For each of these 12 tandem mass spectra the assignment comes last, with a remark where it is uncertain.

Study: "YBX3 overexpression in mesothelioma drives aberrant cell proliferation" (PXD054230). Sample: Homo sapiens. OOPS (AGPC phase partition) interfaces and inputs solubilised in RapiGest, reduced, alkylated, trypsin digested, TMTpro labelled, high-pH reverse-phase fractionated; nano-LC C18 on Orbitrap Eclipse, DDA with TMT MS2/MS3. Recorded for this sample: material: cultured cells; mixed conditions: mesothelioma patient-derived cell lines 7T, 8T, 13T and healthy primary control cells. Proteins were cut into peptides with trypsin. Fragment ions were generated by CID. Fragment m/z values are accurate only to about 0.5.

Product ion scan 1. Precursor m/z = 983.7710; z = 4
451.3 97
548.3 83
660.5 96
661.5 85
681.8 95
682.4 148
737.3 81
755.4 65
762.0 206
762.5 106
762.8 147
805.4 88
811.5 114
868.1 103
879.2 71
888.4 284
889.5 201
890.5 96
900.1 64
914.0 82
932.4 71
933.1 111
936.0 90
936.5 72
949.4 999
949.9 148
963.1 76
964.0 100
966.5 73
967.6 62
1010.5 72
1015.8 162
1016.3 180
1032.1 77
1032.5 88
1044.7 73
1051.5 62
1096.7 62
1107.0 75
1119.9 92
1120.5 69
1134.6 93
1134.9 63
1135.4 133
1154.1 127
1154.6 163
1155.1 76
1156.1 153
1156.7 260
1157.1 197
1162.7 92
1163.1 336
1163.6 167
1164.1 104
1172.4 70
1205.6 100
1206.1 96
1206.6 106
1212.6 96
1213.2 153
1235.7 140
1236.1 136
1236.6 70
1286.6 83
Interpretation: (+304.21)-EIIDTN(+0.98)GAGDAFVGGFLSQLVSDK(+304.21)PLTEC(+57.02)IR
Reliability: high, 85%
Could also be: something unlisted (very low, 15%)
Ion assignments: 660.5 is b3, 762.0 is y10^2+, 811.5 is y11^2+, 868.1 is y12^2+, 888.4 is y7, 889.5 is y7 M+1, 1032.5 is y15^2+, 1096.7 is y16-H2O^2+, 1134.6 is y17^2+, 1156.1 is b20^2+, 1162.7 is y18^2+, 1205.6 is b21^2+, 1212.6 is y19^2+

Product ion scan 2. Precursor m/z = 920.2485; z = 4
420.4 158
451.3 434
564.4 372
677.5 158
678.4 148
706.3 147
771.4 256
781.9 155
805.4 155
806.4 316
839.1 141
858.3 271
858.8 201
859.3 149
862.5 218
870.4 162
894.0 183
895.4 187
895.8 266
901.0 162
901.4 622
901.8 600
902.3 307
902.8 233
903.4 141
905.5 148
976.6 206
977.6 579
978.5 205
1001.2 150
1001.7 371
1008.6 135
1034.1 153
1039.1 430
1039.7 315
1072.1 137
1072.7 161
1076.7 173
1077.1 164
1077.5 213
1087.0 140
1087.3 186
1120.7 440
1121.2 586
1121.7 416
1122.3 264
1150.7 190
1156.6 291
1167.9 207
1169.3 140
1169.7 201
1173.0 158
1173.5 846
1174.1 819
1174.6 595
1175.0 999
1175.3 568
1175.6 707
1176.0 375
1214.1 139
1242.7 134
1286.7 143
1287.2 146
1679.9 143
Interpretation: (+304.21)-DATNVGDEGGFAPNILENK(+304.21)EGLELLK(+304.21) plus a sodium ion in place of a proton (+21.982 Da), site not determined
Reliability: high, 90%
Ion assignments: 420.4 is b1, 451.3 is y1, 564.4 is y2, 677.5 is y3, 706.3 is b4, 805.4 is b5, 806.4 is y4, 858.3 is y18^3+, 862.5 is b6, 901.4 is y19^3+, 976.6 is y6, 977.6 is b7, 978.5 is b7 M+1, 1072.1 is y13^2+, 1120.7 is y14^2+, 1156.6 is y15^2+, 1287.2 is y18^2+

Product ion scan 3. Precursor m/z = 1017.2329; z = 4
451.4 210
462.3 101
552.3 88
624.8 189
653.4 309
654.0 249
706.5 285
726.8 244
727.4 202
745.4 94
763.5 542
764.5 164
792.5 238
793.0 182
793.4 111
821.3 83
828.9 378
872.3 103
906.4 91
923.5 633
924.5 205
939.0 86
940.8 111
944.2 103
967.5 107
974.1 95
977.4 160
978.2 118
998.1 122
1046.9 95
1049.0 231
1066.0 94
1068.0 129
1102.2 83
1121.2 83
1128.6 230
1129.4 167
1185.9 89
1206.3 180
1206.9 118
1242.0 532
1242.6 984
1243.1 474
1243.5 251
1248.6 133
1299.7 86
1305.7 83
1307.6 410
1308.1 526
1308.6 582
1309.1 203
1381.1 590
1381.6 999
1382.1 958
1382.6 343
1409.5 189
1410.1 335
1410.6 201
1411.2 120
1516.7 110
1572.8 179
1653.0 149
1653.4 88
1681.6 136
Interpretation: (+304.21)-LFPN(+0.98)SLDQTDMHGDSEYNIMFGPDIC(+57.02)GPGTK(+304.21)
Reliability: moderate, 75%
Could also be: (+304.21)-LFPNSLDQ(+0.98)TDMHGDSEYNIMFGPDIC(+57.02)GPGTK(+304.21) (very low, 5%); something unlisted (very low, 20%)
Ion assignments, taking the likeliest candidate: 451.4 is y1, 462.3 is y6^2+, 552.3 is y2, 624.8 is y9^2+, 653.4 is y10^2+, 706.5 is y4, 745.4 is y5-H2O, 763.5 is y5, 764.5 is y5 M+1, 792.5 is y12^2+, 923.5 is y6, 924.5 is y6 M+1, 939.0 is b14^2+, 977.4 is b6, 978.2 is b6 M+1, 1046.9 is b16^2+, 1128.6 is b17^2+, 1185.9 is b18^2+, 1242.6 is b19^2+, 1248.6 is y9, 1305.7 is y10, 1308.1 is b20^2+, 1381.6 is b21^2+, 1410.1 is b22^2+

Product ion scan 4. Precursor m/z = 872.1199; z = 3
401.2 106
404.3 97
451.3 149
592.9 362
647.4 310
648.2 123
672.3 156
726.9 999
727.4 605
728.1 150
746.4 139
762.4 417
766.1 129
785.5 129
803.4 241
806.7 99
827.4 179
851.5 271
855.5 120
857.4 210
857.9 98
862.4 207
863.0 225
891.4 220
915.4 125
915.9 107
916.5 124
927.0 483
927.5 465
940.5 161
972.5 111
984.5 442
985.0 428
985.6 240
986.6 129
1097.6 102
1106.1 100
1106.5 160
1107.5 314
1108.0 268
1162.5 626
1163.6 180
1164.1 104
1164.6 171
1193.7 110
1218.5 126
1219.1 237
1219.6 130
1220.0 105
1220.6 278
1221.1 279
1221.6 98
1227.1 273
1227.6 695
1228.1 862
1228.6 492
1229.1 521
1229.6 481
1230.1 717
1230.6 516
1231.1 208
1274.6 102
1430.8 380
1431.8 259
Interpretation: not identified

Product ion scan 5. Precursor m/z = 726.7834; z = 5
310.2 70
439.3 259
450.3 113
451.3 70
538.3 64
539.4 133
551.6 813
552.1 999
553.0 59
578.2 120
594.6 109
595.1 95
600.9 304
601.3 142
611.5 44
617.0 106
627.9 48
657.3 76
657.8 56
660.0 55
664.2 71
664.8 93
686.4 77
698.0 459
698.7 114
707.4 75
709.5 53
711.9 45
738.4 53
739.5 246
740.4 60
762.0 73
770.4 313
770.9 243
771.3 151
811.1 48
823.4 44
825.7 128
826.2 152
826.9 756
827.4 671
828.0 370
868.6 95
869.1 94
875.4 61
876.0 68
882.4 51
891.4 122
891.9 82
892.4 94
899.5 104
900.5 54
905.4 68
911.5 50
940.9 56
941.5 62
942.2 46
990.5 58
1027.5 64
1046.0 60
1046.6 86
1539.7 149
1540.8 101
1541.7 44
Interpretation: (+304.21)-YASIC(+57.02)QQN(+0.98)GIVPIVEPEILPDGDHDLK(+304.21)
Reliability: high, 95%
Ion assignments: 450.3 is b5^2+, 539.4 is b2, 552.1 is y7^2+, 594.6 is y13^3+, 600.9 is y8^2+, 627.9 is y14^3+, 698.0 is y16^3+, 739.5 is b4, 740.4 is b4 M+1, 770.4 is b11^2+, 826.2 is y20^3+, 826.9 is y12^2+, 868.6 is y21^3+, 875.4 is b13^2+, 891.4 is y13^2+, 899.5 is b5, 900.5 is b5 M+1, 911.5 is y22^3+, 940.9 is y14^2+, 1027.5 is b6, 1046.0 is y16^2+, 1539.7 is b11, 1540.8 is b11 M+1

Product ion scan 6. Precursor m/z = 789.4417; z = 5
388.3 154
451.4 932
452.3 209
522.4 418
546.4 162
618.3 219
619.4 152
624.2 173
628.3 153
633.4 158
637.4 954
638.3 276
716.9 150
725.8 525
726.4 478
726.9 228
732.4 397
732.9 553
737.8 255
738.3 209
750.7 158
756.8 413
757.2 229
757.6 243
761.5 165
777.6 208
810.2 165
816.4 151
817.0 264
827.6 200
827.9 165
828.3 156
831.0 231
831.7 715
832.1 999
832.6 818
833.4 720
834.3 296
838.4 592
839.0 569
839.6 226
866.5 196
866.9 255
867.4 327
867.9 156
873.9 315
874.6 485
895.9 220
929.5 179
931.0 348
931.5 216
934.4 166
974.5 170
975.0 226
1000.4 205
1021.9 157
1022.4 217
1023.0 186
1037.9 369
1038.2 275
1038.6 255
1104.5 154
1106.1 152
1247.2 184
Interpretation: (+304.21)-ELASQPDVDGFLVGGASLK(+304.21)PEFVDIIN(+0.98)AK(+304.21)
Reliability: high, 90%
Ion assignments: 451.4 is y1, 452.3 is y1 M+1, 522.4 is y2, 618.3 is b3, 637.4 is y3, 638.3 is y3 M+1, 816.4 is b5-NH3, 867.4 is b14^2+, 895.9 is y20^3+ or b15^2+, 931.0 is b16^2+, 974.5 is b17^2+, 1037.9 is y24^3+, 1106.1 is y15^2+, 1247.2 is b19^2+

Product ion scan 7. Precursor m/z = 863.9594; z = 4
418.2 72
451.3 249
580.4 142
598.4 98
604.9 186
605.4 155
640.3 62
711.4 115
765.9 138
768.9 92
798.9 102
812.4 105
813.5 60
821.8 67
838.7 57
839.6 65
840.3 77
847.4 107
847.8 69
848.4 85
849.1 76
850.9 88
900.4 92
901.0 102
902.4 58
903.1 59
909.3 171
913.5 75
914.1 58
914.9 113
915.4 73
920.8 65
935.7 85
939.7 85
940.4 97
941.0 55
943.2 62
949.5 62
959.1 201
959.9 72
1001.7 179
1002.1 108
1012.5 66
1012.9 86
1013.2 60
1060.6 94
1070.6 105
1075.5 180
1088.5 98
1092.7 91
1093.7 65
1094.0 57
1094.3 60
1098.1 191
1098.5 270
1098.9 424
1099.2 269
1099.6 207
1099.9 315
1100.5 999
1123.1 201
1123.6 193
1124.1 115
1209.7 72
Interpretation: (+304.21)-IK(+304.21)WGDAGAEYVVESTGVFTTMEK(+304.21) with a sodium ion in place of a proton (+21.982 Da); the site is not settled
Reliability: high, 90%
Ion assignments: 418.2 is b1, 451.3 is y1, 580.4 is y2, 604.9 is b5^2+, 711.4 is y3, 768.9 is b9^2+, 812.4 is y4, 813.5 is y4 M+1, 900.4 is b11^2+, 913.5 is y5, 949.5 is b12^2+, 959.1 is y14^2+, 1012.9 is y22^3+, 1060.6 is y6, 1123.1 is y18^2+

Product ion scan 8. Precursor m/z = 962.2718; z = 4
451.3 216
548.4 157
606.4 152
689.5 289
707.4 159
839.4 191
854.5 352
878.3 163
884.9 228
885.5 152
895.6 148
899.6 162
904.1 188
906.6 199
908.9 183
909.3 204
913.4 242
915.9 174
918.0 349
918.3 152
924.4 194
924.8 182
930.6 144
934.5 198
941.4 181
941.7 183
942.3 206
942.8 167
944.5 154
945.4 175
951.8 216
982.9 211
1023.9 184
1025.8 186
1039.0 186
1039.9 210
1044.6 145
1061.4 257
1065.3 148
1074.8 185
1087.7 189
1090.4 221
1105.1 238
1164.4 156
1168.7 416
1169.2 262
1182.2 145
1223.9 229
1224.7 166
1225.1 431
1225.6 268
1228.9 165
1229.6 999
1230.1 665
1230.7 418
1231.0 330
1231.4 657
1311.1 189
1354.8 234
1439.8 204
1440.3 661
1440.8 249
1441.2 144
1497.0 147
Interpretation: (+304.21)-MAVTFIGNSTAIQ(+0.98)ELFK(+304.21)RISEQFTAMFR
Reliability: low, 45%
Could also be: (+304.21)-MAVTFIGNSTAIQELFK(+304.21)RISEQFTAMFR with an M+1 precursor (low, 40%); something unlisted (very low, 15%)
Ion assignments, taking the likeliest candidate: 606.4 is b3, 707.4 is b4, 854.5 is b5, 884.9 is b14^2+, 941.7 is b15^2+ or y21^3+, 1025.8 is b22^3+, 1039.9 is y14^2+, 1168.7 is y16^2+, 1225.1 is y17^2+, 1225.6 is b9, 1229.6 is y10, 1231.4 is b17^2+, 1311.1 is y19^2+, 1354.8 is y20^2+, 1440.3 is y22^2+, 1497.0 is y23^2+

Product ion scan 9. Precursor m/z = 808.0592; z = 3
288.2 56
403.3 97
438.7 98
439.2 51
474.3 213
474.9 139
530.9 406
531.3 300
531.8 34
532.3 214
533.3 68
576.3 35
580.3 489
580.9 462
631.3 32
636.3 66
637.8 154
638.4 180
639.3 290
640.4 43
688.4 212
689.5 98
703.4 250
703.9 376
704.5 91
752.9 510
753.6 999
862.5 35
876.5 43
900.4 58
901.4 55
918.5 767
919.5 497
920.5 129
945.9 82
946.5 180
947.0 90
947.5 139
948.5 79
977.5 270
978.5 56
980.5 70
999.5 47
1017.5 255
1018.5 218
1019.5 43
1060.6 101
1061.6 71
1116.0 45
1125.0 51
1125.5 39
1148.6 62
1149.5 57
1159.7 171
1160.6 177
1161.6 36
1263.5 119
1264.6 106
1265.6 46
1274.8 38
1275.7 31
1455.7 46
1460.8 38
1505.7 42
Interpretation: (+304.21)-DQQEAALVDMVN(+0.98)DGVEDLR
Reliability: high, 90%
Ion assignments: 288.2 is y2, 403.3 is y3, 438.7 is b5^2+, 474.3 is b6^2+, 530.9 is b7^2+, 531.3 is b2-NH3, 532.3 is y4, 533.3 is y4 M+1, 580.3 is b8^2+, 631.3 is y5, 637.8 is b9^2+, 688.4 is y6, 689.5 is y6 M+1, 703.4 is b10^2+, 752.9 is b11^2+, 876.5 is b5, 900.4 is y8-H2O, 918.5 is y8, 919.5 is y8 M+1, 945.9 is b15^2+, 999.5 is y9-H2O, 1017.5 is y9, 1060.6 is b7, 1061.6 is b7 M+1, 1148.6 is y10, 1159.7 is b8, 1263.5 is y11, 1264.6 is y11 M+1, 1274.8 is b9, 1275.7 is b9 M+1

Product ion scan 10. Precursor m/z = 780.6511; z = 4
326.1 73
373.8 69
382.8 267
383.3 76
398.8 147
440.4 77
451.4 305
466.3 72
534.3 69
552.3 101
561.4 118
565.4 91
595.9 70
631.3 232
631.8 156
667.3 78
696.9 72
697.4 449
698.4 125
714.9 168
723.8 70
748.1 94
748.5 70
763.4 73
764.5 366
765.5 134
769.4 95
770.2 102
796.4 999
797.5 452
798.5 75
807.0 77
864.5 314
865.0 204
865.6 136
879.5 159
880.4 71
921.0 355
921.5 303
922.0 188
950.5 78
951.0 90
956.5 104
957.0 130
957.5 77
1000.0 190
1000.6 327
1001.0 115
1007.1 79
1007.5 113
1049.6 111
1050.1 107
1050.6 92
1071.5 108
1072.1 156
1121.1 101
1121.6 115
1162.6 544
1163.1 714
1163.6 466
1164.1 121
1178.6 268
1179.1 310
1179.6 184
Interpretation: no confident match

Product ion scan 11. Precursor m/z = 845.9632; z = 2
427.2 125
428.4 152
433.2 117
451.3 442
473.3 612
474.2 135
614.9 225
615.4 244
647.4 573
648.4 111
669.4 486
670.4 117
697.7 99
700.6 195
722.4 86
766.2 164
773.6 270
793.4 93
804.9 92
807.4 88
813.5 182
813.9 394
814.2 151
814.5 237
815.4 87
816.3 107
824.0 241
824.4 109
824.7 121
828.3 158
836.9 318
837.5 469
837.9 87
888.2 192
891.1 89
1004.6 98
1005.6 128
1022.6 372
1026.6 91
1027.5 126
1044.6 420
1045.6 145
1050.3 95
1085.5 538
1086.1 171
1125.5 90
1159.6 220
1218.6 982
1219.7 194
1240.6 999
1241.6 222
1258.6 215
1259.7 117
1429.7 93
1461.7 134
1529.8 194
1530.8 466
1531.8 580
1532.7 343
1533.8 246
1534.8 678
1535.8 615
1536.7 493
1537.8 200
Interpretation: (+304.21)-QVDQLTNDK(+304.21) plus a sodium ion in place of a proton (+21.982 Da), site not determined
Reliability: high, 90%
Ion assignments: 433.2 is b1, 451.3 is y1, 669.4 is b3, 670.4 is b3 M+1, 836.9 is p-H2O^2+, 1004.6 is y6-H2O, 1005.6 is y6-NH3, 1022.6 is y6, 1125.5 is b7, 1159.6 is y7, 1240.6 is b8, 1241.6 is b8 M+1, 1258.6 is y8, 1259.7 is y8 M+1

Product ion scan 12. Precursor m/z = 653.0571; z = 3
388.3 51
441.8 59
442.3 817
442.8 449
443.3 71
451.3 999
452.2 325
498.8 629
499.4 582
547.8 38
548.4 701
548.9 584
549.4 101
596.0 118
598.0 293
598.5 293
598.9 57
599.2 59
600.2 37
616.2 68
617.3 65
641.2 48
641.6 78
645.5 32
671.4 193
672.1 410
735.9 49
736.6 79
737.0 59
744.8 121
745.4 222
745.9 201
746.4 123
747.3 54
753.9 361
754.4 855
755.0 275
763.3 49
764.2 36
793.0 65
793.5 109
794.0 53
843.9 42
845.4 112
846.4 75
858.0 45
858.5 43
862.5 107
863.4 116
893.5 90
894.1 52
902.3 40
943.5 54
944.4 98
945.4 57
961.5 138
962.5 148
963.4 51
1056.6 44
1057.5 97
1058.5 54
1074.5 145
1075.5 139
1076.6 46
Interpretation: TAAENEFVVLK(+304.21)K(+304.21)
Reliability: very high, 99%
Ion assignments: 442.3 is y2^2+, 451.3 is y1, 452.2 is y1 M+1, 498.8 is y3^2+, 548.4 is y4^2+, 596.0 is y10^3+, 598.0 is y5^2+, 616.2 is b6, 671.4 is y6^2+, 735.9 is y7^2+, 744.8 is b11-H2O^2+, 753.9 is b11^2+, 763.3 is b7, 793.5 is y8^2+, 862.5 is b8, 893.5 is y10^2+, 943.5 is b9-H2O, 961.5 is b9, 1056.6 is b10-H2O, 1074.5 is b10